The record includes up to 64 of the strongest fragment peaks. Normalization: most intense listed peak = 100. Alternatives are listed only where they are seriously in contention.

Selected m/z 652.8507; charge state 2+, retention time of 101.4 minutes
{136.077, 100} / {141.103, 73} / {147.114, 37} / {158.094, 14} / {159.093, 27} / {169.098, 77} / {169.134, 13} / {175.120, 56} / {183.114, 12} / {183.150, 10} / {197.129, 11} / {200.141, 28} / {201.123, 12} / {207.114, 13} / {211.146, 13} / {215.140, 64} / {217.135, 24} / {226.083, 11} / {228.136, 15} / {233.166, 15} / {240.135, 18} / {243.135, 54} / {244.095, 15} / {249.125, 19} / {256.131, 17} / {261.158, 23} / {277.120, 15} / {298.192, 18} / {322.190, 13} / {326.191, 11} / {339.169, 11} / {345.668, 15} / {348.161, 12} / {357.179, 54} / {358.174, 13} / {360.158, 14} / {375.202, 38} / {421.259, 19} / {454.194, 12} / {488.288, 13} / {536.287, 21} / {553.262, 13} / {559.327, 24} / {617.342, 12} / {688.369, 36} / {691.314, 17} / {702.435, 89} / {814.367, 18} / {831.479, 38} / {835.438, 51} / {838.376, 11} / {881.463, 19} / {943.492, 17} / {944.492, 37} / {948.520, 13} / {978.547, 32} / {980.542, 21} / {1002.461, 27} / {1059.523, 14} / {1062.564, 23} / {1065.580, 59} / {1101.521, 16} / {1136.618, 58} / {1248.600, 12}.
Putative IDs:
  [Acetyl]-VTNLFIGENQK	80%
Ions assigned: 147.11 y1, 215.14 a2, 243.14 b2, 339.17 b3-H2O, 357.18 b3, 375.20 int(NLF), 488.29 int(NLFI), 688.37 y6, 835.44 y7, 948.52 y8, 1062.56 y9

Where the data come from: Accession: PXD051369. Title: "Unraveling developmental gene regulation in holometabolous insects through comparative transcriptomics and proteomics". Origin (species): Bombyx mori. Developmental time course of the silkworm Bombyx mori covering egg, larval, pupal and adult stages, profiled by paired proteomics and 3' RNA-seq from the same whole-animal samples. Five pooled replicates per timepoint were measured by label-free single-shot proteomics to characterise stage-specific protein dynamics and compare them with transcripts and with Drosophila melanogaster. Recorded for this sample: material: whole animal; time: egg, freshly laid (white); stage: egg. The proteins underwent trypsin digestion. Instrument: Orbitrap Exploris 480; fragmentation: HCD.